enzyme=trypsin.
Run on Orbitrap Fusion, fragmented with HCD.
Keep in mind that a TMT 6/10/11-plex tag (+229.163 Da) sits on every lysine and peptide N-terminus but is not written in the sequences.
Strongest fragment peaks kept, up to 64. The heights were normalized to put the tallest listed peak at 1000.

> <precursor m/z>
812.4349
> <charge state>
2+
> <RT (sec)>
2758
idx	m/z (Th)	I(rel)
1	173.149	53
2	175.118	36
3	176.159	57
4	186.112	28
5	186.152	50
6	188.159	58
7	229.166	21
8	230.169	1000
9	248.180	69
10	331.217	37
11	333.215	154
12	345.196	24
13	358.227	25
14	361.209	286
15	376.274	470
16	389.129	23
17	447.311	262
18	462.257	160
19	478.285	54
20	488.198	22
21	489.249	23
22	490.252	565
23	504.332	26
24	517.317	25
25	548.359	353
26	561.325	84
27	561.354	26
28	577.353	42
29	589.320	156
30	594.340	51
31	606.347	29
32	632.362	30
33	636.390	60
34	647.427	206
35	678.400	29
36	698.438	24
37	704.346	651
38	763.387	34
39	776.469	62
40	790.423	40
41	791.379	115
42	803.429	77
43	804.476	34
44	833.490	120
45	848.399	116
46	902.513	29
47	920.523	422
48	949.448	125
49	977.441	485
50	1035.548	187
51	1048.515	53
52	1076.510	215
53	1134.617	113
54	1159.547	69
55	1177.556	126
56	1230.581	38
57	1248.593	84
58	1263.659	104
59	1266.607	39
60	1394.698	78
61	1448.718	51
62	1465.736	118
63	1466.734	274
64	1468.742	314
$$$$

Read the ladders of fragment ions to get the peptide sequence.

The precursor is at m/z 812.4349, its charge is 2+, and its neutral mass is 1622.855 Da.

y ladder from the C-terminus, baseline water + proton = 19.018:
y1 376.274: +357.256 = K(+229.16)
y2 447.311: +71.037 = A
y3 548.359: +101.048 = T
y4 647.427: +99.068 = V
y5 776.469: +129.042 = E
y6 833.490: +57.021 = G
y7 920.523: +87.033 = S
y8 1035.548: +115.025 = D
y9 1134.617: +99.069 = V
y10 1263.659: +129.042 = E
The last y ion falls 360.20 short of MH+, which corresponds to M with the terminal +229.16

Starting from a proton (1.007), the b series reads from the N-terminus:
b1 361.209: +360.202 = M with the terminal +229.16
b2 490.252: +129.043 = E
b3 589.320: +99.068 = V
b4 704.346: +115.026 = D
b5 791.379: +87.033 = S
b6 848.399: +57.020 = G
b7 977.441: +129.042 = E
b8 1076.510: +99.069 = V
b9 1177.556: +101.046 = T
b10 1248.593: +71.037 = A
Between the last b ion and the whole peptide (MH+ - H2O): 357.26 = K(+229.16)

The matching peptide is MEVDSGEVTAK; 1622.859 Da is its calculated mass.

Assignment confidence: 0.99
Fragment annotation:
230.17,intact tag
704.35,b4
490.25,b2
977.44,b7
376.27,y1
920.52,y7
548.36,y3
361.21,b1
447.31,y2
1076.51,b8
647.43,y4
1035.55,y8
462.26,a2
589.32,b3
333.22,a1
1177.56,b9
949.45,a7
833.49,y6
848.40,b6
791.38,b5
1134.62,y9
1263.66,y10
1248.59,b10
561.33,a3
803.43,precursor-18^2
1159.55,b9-18
776.47,y5
1048.52,a8
1230.58,b10-18
763.39,a5
902.51,y7-18
389.13,internal-DSGE